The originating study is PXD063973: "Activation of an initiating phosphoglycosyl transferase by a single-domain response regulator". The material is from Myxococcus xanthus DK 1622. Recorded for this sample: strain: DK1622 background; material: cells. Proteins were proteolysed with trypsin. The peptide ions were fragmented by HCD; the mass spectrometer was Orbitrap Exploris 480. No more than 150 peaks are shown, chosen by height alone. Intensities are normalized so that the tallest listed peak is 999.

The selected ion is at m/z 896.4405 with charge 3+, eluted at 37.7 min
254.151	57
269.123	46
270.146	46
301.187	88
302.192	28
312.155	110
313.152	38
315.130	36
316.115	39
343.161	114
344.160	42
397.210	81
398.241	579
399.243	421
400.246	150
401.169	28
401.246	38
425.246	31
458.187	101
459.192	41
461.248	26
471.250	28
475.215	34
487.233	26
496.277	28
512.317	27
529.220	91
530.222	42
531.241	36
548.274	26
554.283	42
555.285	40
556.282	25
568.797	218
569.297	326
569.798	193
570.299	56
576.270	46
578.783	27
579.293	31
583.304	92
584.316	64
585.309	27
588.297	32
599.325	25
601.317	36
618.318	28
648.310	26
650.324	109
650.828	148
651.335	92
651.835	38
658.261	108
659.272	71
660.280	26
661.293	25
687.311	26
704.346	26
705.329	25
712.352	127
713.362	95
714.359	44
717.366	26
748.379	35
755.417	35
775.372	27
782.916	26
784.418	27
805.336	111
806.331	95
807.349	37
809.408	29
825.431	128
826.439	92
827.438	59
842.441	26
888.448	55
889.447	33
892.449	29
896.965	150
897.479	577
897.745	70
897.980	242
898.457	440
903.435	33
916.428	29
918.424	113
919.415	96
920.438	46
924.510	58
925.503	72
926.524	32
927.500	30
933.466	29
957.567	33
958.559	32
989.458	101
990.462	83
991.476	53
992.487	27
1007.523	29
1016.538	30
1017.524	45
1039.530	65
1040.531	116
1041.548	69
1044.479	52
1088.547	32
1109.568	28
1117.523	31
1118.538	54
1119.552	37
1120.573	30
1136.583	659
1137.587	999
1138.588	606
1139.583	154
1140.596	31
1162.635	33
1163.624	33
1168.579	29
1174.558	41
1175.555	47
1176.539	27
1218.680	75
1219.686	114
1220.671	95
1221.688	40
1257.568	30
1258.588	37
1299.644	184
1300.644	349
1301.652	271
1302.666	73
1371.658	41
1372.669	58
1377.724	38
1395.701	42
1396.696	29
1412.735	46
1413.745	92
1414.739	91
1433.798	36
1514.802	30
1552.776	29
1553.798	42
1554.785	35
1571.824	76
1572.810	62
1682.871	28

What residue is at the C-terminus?
Lysine, K.

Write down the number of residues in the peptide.
24 amino acid residues.

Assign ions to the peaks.
y3 at 397.21, y4 at 496.28, y5 at 583.30, y6 at 712.35, y7 at 825.43, y8 at 924.51, y9 at 1039.53, y10 at 1136.58, y10^2 at 568.80, y11 at 1299.64, y11^2 at 650.32, y12 at 1412.74, b3 at 343.16, b4 at 458.19, b5 at 529.22, b6 at 658.26, b7 at 805.34, b8 at 918.42, b9 at 989.46, b10 at 1117.52, b11 at 1174.56, y12-NH3 at 1395.70, y13-H2O^2 at 748.38, y14-H2O at 1552.78, y14-NH3 at 1553.80, y17-NH3^2 at 933.47, b12-H2O at 1257.57, b13-NH3 at 1371.66, internal PDV at 312.16, internal QDA at 315.13, internal DAE at 316.12, internal YPDV at 475.22, internal PDVIE at 554.28, b4 isotope at 459.19, b5 isotope at 530.22, y11^2 isotope at 650.83, y11^2 2nd isotope at 651.34, y11^2 3rd isotope at 651.84, y7 isotope at 826.44, y7 2nd isotope at 827.44, b9 isotope at 990.46, b11 isotope at 1175.56, b13-NH3 isotope at 1372.67, y12-NH3 isotope at 1396.70

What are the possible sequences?
  DVQDAEFLAQGTLYPDVIESVSYK, probability 99%

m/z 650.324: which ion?
At m/z 650.324: y11^2, corresponding to the last 11 residues (YPDVIESVSYK), charge 2+.

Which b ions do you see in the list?
b3, b4, b5, b6, b7, b8, b9, b10 and b11.